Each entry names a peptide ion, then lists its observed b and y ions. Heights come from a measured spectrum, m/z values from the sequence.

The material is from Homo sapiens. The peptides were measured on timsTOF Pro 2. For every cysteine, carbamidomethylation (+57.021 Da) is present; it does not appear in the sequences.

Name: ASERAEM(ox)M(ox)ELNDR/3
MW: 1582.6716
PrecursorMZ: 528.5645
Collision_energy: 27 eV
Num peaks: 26
290.1459 21 y(2)
322.6536 18 b(6)(2+)
323.6614 16 y(5)(2+)
396.1713 44 b(7)(2+)
397.1791 26 y(6)(2+)
404.1888 71 y(3)
444.2201 18 b(4)
469.6890 58 b(8)(2+)
470.6968 18 y(7)(2+)
515.2573 21 b(5)
517.2729 100 y(4)
534.2103 38 b(9)(2+)
535.2181 28 y(8)(2+)
570.7366 21 y(9)(2+)
590.7523 17 b(10)(2+)
644.2998 43 b(6)
646.3155 83 y(5)
648.7872 62 y(10)(2+)
713.3085 76 y(11)(2+)
756.8245 41 y(12)(2+)
791.3352 43 b(7)
793.3509 45 y(6)
938.3706 6 b(8)
940.3863 4 y(7)
1067.4132 7 b(9)
1140.4659 6 y(9)

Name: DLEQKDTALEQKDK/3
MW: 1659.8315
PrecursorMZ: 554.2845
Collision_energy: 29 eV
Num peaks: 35
229.1183 11 b(2)
262.1397 4 y(2)
307.6609 22 b(5)(2+)
324.1716 15 y(5)(2+)
358.1609 13 b(3)
380.7136 17 y(6)(2+)
390.2347 9 y(3)
415.6982 18 b(7)(2+)
416.2322 15 y(7)(2+)
466.7560 11 y(8)(2+)
486.2195 24 b(4)
507.7588 21 b(9)(2+)
518.2933 12 y(4)
524.2695 4 y(9)(2+)
572.2800 4 b(10)(2+)
588.3170 8 y(10)(2+)
614.3144 13 b(5)
636.3093 5 b(11)(2+)
647.3359 100 y(5)
652.3463 11 y(11)(2+)
700.3568 21 b(12)(2+)
716.8676 63 y(12)(2+)
729.3414 10 b(6)
757.8703 9 b(13)(2+)
760.4199 33 y(6)
773.4096 11 y(13)(2+)
830.3890 16 b(7)
831.4570 13 y(7)
901.4261 16 b(8)
932.5048 4 y(8)
1014.5102 5 b(9)
1047.5317 12 y(9)
1143.5529 2 b(10)
1175.6266 4 y(10)
1271.6113 10 b(11)

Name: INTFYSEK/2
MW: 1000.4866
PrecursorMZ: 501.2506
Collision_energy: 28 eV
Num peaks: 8
276.1554 44 y(2)
363.1874 64 y(3)
526.2507 100 y(4)
639.3137 59 b(5)
673.3192 87 y(5)
774.3668 82 y(6)
855.3883 7 b(7)
888.4098 86 y(7)

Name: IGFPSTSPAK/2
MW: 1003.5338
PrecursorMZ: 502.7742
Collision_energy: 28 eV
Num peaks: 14
218.1499 13 y(2)
315.2027 10 y(3)
318.1812 12 b(3)
402.2347 13 y(4)
415.2340 14 b(4)
502.2660 15 b(5)
503.2824 6 y(5)
590.3144 14 y(6)
603.3137 15 b(6)
687.3672 100 y(7)
690.3457 7 b(7)
834.4356 15 y(8)
858.4356 11 b(9)
891.4570 31 y(9)

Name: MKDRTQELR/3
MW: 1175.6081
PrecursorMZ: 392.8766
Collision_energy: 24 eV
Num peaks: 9
288.2030 10 y(2)
375.1697 4 b(3)
401.7301 6 y(6)(2+)
417.2456 4 y(3)
459.2436 33 y(7)(2+)
523.2911 100 y(8)(2+)
545.3042 4 y(4)
646.3519 5 y(5)
760.3770 8 b(6)

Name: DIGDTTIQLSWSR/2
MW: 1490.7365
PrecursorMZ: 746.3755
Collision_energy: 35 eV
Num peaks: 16
262.1510 100 y(2)
401.1667 54 b(4)
448.2303 52 y(3)
502.2144 55 b(5)
535.2623 70 y(4)
603.2620 31 b(6)
648.3464 32 y(5)
716.3461 12 b(7)
776.4050 85 y(6)
844.4047 39 b(8)
889.4890 80 y(7)
957.4888 27 b(9)
990.5367 45 y(8)
1091.5844 57 y(9)
1206.6113 72 y(10)
1263.6328 56 y(11)

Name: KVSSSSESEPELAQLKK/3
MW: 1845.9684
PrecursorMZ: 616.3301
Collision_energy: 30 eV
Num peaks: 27
275.2078 46 y(2)
350.7394 60 y(6)(2+)
353.1743 50 b(7)(2+)
396.6903 39 b(8)(2+)
463.7871 100 y(8)(2+)
489.2667 47 b(5)
516.3504 41 y(4)
528.3084 53 y(9)(2+)
571.8244 48 y(10)(2+)
574.2593 33 b(11)(2+)
576.2988 17 b(6)
587.3875 39 y(5)
630.8013 58 b(12)(2+)
679.8618 48 y(12)(2+)
700.4716 39 y(6)
705.3414 22 b(7)
723.3777 51 y(13)(2+)
792.3734 44 b(8)
810.4098 32 y(15)(2+)
829.5142 7 y(7)
850.9387 37 b(16)(2+)
859.9440 47 y(16)(2+)
921.4160 58 b(9)
926.5670 63 y(8)
1055.6095 34 y(9)
1142.6416 8 y(10)
1147.5114 16 b(11)

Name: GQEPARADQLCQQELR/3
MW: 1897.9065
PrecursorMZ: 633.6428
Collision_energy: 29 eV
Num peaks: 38
288.2030 11 y(2)
315.1299 19 b(3)
320.1641 7 b(6)(2+)
337.1850 2 y(5)(2+)
412.1827 2 b(4)
413.1961 3 b(8)(2+)
417.2003 16 y(6)(2+)
417.2456 5 y(3)
473.7424 4 y(7)(2+)
477.2254 6 b(9)(2+)
483.2198 2 b(5)
533.7675 12 b(10)(2+)
537.7717 6 y(8)(2+)
545.3042 20 y(4)
595.2852 6 y(9)(2+)
613.7828 7 b(11)(2+)
630.8037 3 y(10)(2+)
639.3209 6 b(6)
673.3628 31 y(5)
677.8121 4 b(12)(2+)
708.8542 3 y(11)(2+)
710.3580 3 b(7)
741.8414 5 b(13)(2+)
744.3728 10 y(12)(2+)
792.8992 100 y(13)(2+)
806.3626 3 b(14)(2+)
825.3849 4 b(8)
833.3934 39 y(6)
857.4205 66 y(14)(2+)
862.9047 3 b(15)(2+)
946.4775 11 y(7)
953.4435 13 b(9)
1066.5276 5 b(10)
1074.5360 4 y(8)
1189.5630 1 y(9)
1226.5582 2 b(11)
1260.6001 1 y(10)
1354.6168 3 b(12)

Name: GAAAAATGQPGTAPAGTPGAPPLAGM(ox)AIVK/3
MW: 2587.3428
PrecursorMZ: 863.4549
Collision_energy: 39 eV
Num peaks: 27
342.1772 23 b(5)
413.2143 46 b(6)
506.7966 100 y(10)(2+)
514.2620 39 b(7)
542.3152 27 y(11)(2+)
571.2834 18 b(8)
577.3378 21 y(5)
619.3523 86 y(13)(2+)
699.3420 38 b(9)
705.3964 25 y(7)
733.9054 15 y(16)(2+)
782.4318 27 y(17)(2+)
796.3948 16 b(10)
817.9504 42 y(18)(2+)
853.4163 24 b(11)
915.5332 40 y(9)
945.5113 61 y(21)(2+)
954.4639 30 b(12)
1009.5406 21 y(22)(2+)
1012.5859 29 y(10)
1025.5011 8 b(13)
1083.6230 15 y(11)
1140.6445 25 y(12)
1237.6973 33 y(13)
1250.6124 35 b(16)
1351.6600 27 b(17)
1576.7714 18 b(20)

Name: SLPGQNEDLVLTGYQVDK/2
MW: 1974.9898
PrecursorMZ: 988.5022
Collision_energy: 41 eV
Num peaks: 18
262.1397 51 y(2)
483.2562 33 b(5)
489.2668 59 y(4)
597.2991 25 b(6)
652.3301 24 y(5)
709.3516 60 y(6)
726.3417 48 b(7)
810.3992 49 y(7)
841.3687 51 b(8)
923.4833 51 y(8)
954.4527 100 b(9)
1022.5517 26 y(9)
1053.5211 48 b(10)
1166.6052 50 b(11)
1250.6627 24 y(11)
1379.7053 22 y(12)
1493.7482 35 y(13)
1678.8282 34 y(15)

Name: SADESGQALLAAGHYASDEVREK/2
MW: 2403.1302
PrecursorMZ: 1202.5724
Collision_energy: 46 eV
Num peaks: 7
531.3250 85 y(4)
675.2580 49 b(7)
972.4633 100 b(10)
1043.5004 87 b(11)
1114.5375 56 b(12)
1171.5590 32 b(13)
1290.6073 13 y(11)

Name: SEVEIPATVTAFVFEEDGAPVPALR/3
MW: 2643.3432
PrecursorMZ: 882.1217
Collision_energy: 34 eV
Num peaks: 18
445.1929 61 b(4)
456.2929 43 y(4)
558.2770 100 b(5)
652.4141 66 y(6)
655.3297 24 b(6)
723.4512 41 y(7)
773.8986 50 y(14)(2+)
780.4727 34 y(8)
809.4172 26 y(15)(2+)
859.9410 99 y(16)(2+)
895.4996 33 y(9)
926.4829 32 b(9)
1024.5422 27 y(10)
1044.0441 34 y(20)(2+)
1153.5848 27 y(11)
1245.6361 39 b(12)
1300.6532 53 y(12)
1546.7900 12 y(14)

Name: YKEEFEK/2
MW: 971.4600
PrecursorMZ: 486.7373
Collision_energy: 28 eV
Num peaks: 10
276.1554 2 y(2)
292.1656 6 b(2)
421.2082 3 b(3)
423.2238 12 y(3)
550.2507 3 b(4)
552.2664 20 y(4)
681.3090 100 y(5)
697.3192 3 b(5)
809.4039 47 y(6)
826.3618 12 b(6)

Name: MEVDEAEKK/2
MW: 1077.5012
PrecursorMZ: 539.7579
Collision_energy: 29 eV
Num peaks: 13
261.0904 43 b(2)
275.2078 15 y(2)
360.1588 11 b(3)
404.2504 7 y(3)
475.1857 18 b(4)
475.2875 18 y(4)
604.2283 17 b(5)
604.3301 23 y(5)
719.3570 100 y(6)
804.3080 24 b(7)
818.4254 99 y(7)
932.4030 7 b(8)
947.4680 63 y(8)